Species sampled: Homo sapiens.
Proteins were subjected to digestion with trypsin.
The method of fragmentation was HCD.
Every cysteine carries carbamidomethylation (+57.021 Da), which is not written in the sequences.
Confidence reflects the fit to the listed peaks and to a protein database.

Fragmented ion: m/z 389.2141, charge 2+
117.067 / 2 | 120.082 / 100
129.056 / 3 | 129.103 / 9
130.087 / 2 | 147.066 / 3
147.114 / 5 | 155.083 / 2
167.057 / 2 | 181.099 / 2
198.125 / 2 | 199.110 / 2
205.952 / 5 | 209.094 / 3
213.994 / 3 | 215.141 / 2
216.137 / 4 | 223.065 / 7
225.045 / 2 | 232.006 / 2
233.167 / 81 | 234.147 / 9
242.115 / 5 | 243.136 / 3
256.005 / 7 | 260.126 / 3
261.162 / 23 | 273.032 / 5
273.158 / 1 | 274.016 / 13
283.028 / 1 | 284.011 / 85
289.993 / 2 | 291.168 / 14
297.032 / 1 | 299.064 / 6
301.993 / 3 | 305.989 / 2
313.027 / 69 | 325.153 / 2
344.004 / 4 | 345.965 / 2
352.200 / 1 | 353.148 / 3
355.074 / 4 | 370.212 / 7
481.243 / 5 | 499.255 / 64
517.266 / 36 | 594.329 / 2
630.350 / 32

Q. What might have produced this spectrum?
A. FLEPGSK, probability 0.98

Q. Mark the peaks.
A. 147.114 -> y1+, 234.147 -> y2+, 291.168 -> y3+, 517.266 -> y5+, 630.350 -> y6+, 261.162 -> b2+, 129.103 -> y1-H2O+, 130.087 -> y1-NH3+, 216.137 -> y2-H2O+, 273.158 -> y3-H2O+, 370.212 -> y4-H2O+, 499.255 -> y5-H2O+, 233.167 -> a2+, 155.083 -> PG internal, 215.141 -> LE-CO internal, 242.115 -> PGS internal, 243.136 -> LE internal, 120.082 -> immonium F

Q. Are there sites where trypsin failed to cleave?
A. Count: 0.

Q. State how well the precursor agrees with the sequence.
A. The m/z calculates to 389.2107, so the error is +8.7 ppm.

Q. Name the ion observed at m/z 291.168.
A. mz=291.168; ion=y3+; description=the last 3 residues (GSK), charge 1+